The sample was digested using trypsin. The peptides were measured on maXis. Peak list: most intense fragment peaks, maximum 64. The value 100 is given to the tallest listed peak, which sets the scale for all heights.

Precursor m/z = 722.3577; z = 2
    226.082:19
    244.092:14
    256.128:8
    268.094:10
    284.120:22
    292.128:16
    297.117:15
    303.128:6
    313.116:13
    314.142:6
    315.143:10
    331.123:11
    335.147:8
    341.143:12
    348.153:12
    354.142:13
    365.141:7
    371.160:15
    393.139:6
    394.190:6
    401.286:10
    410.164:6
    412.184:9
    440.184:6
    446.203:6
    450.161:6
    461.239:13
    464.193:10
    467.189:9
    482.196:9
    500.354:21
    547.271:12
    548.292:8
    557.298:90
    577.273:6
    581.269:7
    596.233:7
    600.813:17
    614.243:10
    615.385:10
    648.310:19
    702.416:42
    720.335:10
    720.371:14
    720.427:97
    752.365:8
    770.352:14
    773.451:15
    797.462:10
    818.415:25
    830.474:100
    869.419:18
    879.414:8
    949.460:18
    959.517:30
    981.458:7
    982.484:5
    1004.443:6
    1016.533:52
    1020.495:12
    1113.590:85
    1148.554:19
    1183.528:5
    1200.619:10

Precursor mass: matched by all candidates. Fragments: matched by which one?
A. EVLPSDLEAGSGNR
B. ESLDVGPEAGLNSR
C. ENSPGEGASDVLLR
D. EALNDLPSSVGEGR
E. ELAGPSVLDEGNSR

The answer is C, ENSPGEGASDVLLR. A count of matched b and y ions gives 0 for A, 0 for B, 15 for C, 0 for D and 0 for E.

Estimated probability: 0.99
Marked peaks: 226.082 b(2)-H2O, 244.092 b(2), 303.128 a(3), 313.116 b(3)-H2O, 331.123 b(3), 341.143 int(PGEG), 401.286 y(3), 410.164 b(4)-H2O, 412.184 int(PGEGA), 467.189 b(5)-H2O, 500.354 y(4), 548.292 y(11)-H2O++, 557.298 y(11)++, 596.233 b(6)-H2O, 600.813 y(12)++, 614.243 b(6), 615.385 y(5), 702.416 y(6), 773.451 y(7), 830.474 y(8), 959.517 y(9), 1016.533 y(10), 1113.590 y(11), 1200.619 y(12)